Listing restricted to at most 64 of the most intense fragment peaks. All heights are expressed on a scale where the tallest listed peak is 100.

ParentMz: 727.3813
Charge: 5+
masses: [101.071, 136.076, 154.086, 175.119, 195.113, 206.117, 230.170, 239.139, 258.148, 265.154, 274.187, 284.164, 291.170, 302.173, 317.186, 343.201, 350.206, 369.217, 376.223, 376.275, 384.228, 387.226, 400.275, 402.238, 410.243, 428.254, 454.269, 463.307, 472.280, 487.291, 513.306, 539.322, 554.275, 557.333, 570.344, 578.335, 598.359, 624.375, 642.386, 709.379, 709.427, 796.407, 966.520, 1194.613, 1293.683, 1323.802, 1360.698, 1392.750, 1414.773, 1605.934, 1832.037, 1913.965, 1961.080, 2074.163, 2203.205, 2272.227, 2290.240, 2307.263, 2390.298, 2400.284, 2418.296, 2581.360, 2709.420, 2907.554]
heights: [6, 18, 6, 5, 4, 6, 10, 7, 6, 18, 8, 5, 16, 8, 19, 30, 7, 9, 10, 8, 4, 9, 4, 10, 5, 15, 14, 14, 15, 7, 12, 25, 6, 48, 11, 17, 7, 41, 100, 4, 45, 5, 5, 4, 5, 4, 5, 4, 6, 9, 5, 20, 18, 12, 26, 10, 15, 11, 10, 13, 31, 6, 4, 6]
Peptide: [TMT6plex]-TGEEDK[TMT6plex]K[TMT6plex]INEELESQYQQSMDSK[TMT6plex] - 0.99
Modifications: a TMT 6/10/11-plex tag on the N-terminus, a TMT 6/10/11-plex tag on K6, a TMT 6/10/11-plex tag on K7 and a TMT 6/10/11-plex tag on K23 | Formula: C143[13C]16H258N34[15N]4O55S | Monoisotopic mass: 3631.8699 Da | Precursor mass error: +0.1 ppm | Cleavages seen: 13 of 22 | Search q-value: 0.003 | From protein: Small acidic protein (SMAP, O00193) | Position in protein: 69-91 | Organism: Homo sapiens | Residues whose order the peaks leave open: T1-E10
Ions assigned:
2418.296  b15
2203.205  b13
1961.080  b11
136.076  Y immonium
578.335  y3
2290.240  b14
463.307  y2
2400.284  b15-18
2074.163  b12
230.170  tag ion
2272.227  b14-18
2390.298  a15
376.275  y1
101.071  Q immonium
2581.360  b16
796.407  y5
1832.037  b10
709.379  y4
2709.420  b17

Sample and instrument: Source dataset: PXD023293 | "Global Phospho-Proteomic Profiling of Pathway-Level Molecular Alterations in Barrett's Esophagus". The origin of the sample is Homo sapiens. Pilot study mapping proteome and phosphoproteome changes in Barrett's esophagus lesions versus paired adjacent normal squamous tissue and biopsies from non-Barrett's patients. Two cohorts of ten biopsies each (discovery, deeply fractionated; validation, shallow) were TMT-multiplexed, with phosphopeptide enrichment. Sample details: material: esophageal biopsy; multiplexed: Barrett's esophagus, paired adjacent normal and non-Barrett's control biopsies. The digesting enzyme was trypsin. Acquisition was done on Q Exactive HF-X. Charge deconvolution was applied to those fragments whose charge was readable.